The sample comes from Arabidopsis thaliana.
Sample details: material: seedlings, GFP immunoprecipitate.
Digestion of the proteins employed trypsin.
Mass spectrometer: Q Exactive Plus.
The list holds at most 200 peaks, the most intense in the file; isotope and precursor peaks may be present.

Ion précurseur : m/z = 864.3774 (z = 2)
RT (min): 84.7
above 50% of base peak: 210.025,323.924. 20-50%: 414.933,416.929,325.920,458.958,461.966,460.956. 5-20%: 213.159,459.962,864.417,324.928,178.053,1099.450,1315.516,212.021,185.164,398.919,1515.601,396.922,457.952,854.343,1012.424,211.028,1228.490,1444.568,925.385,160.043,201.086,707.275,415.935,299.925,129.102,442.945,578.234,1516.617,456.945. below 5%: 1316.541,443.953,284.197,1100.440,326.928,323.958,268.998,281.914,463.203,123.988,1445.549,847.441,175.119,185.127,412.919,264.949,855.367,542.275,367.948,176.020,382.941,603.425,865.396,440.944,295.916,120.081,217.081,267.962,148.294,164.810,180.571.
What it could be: {"VLAESESSAFEDQCGR": "almost certain"}
Elemental formula: C70H110N20O29S
Calculated mass: 1726.7468 Da
Precursor mass error: -3.8 ppm
Backbone bonds with an ion: 12 of 15
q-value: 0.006
Measured neutral mass: 1726.740 Da
Residues whose order the peaks leave open: V1-L2, Q13-G15
Labelled peaks: 120.081: Imm-F; 175.119: y1; 185.164: a2; 213.159: b2; 284.197: b3; 463.203: y4; 578.234: y5; 707.275: y6; 854.343: y7; 855.367: precursor-H2O 2+; 925.385: y8; 1012.424: y9; 1099.450: y10; 1228.490: y11; 1315.516: y12; 1444.568: y13; 1515.601: y14; 1516.617: y14 isotope